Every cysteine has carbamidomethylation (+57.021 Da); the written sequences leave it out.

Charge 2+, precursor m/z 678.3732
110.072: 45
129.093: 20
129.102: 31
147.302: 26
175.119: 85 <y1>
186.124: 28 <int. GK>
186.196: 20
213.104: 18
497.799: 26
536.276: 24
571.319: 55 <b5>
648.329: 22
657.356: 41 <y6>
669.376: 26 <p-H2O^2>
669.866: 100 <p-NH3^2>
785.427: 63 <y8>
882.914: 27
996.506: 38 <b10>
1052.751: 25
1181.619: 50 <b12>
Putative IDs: {"VIRSDGAPAEGKR": "90%"}
PTMs: none
Chemical formula: C56H98N20O19
Theoretical neutral mass: 1354.7317 Da
Precursor error: +0.1 ppm
Share of listed intensity explained: 63%
Bond coverage: 4 of 12
Protein match: THO complex subunit 5 (THOC5, Q13769)
Residues: 13-25
Precursor neutral mass: 1354.732 Da

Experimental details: Organisms in this study: Homo sapiens and Mus musculus. Enzyme: trypsin. Spectra were acquired on Q Exactive.